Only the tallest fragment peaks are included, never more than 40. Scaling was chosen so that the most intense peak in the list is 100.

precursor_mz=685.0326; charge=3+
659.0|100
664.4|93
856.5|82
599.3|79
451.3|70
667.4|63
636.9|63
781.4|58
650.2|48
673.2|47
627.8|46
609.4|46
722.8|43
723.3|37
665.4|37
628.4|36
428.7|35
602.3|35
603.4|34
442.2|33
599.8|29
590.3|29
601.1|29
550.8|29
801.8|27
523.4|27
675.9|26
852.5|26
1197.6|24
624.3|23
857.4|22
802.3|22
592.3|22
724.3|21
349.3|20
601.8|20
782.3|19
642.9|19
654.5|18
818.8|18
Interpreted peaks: 451.3 y1 +K[TMTpro] | 609.4 y3 +GT | 781.4 y5 +GD | 852.5 y6 +A | 1197.6 y9 +PFT | 599.3 y9^2 | 442.2 b1 +[TMTpro]-H | 856.5 b4 +PWM | 428.7 b4^2 | 601.1 b7^2 +PFT | 636.9 b8^2 +A | 722.8 b10^2 +GD | 801.8 b12^2 +GT | 590.3 y9-18^2 | 627.8 b8-18^2 | 550.8 y8^2 or b6^2 | 592.3 y3-17 or b7-18^2 | 782.3 y5 M+1 | 857.4 b4 M+1
What it could be:
1. [TMTpro]-HPWMPFTAGDGTK[TMTpro] - secure, 99%
Chemical formula: C82[13C]14H143N19[15N]4O24S
Monoisotopic mass: 2052.0748 Da
Precursor mass error: +0.6 ppm
Intensity explained: 50%
Bond coverage: 6 of 12
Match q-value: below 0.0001
Protein: Demethylmenaquinone methyltransferase (menG, A0A291QDY9)
Position in protein: 93-105
Species: Streptomyces formicae
Measured neutral mass: 2052.076 Da
Order not fixed by the main ion series: P2-M4, P5-T7, G9-D10, G11-T12

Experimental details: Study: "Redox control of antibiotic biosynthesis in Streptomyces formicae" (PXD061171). The sample derives from Streptomyces formicae. The peptides result from digestion with trypsin. Spectra were acquired by CID fragmentation; the instrument was Orbitrap Eclipse. Fragments were measured at unit resolution, so match them within 0.5 m/z.